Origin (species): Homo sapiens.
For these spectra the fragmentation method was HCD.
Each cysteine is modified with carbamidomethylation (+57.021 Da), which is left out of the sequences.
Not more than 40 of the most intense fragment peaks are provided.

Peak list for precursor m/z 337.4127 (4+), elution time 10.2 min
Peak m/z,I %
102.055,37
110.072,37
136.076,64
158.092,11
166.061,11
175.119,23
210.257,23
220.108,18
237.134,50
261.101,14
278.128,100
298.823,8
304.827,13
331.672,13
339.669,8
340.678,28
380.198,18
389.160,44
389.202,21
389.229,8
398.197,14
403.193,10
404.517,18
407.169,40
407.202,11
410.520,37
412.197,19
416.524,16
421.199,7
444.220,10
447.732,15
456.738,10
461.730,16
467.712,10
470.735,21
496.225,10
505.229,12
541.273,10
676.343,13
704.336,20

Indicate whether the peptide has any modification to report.
No, there is none to report.

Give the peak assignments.
412.197 [y6 2+]; 505.229 [y8 2+ +GE]; 416.524 [y10 3+ +HT]; 237.134 [b2 +VH]; 340.678 [b6 2+]; 389.202 [b7 2+ +P]; 470.735 [b8 2+ +Y]; 410.520 [b10 3+ +EC]; 403.193 [y6-H2O 2+]; 467.712 [y7-H2O 2+]; 496.225 [y8-H2O 2+]; 331.672 [b6-H2O 2+]; 380.198 [b7-H2O 2+]; 461.730 [b8-H2O 2+]; 444.220 [TGER internal]; 102.055 [imm. E]; 110.072 [imm. H]; 136.076 [imm. Y]

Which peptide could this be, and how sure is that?
VHTGERPYECV [90%]

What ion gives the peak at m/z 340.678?
The ion b6 2+ accounts for m/z 340.678: the first 6 residues (VHTGER), charge 2+.

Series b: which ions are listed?
b2, b6, b7, b8 and b10.